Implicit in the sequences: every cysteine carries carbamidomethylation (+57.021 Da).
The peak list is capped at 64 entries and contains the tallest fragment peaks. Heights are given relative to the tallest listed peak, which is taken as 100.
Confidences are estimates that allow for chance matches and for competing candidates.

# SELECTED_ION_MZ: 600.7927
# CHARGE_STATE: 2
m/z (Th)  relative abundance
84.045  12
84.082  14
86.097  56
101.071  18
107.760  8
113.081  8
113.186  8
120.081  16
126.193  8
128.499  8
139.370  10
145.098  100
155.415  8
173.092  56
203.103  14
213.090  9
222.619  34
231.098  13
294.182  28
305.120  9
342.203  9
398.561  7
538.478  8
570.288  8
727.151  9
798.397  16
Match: TATEIDFEFK
Confidence in the match: 90%
Mods: none | Precursor error: -0.1 ppm | Backbone bonds with an ion: 4 of 9 | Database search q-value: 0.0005 | Organism: Sordaria macrospora | Neutral mass: 1199.571 Da | Order not shown by the fragments: T1-A2, T3-E4, I5-D6, F7-E8, F9-K10
Ions assigned: 294.182 = y2; 570.288 = y4; 798.397 = y6; 173.092 = b2; 145.098 = a2; 203.103 = internal-TE-CO; 231.098 = internal-TE; 84.045 = E-H2O immonium; 84.082 = K-NH3 immonium; 86.097 = L/I immonium; 120.081 = F immonium

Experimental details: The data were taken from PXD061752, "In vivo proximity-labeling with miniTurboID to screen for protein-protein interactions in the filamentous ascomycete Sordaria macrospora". Sample: Sordaria macrospora. Conditions of this sample: material: mycelium, biotin affinity-enriched proteins; medium: Biomalt maize medium. Cleaved with trypsin. Acquisition was done on Q Exactive HF. These are deconvoluted peaks, so an ion of higher charge, the precursor included, can appear at its 1+ m/z.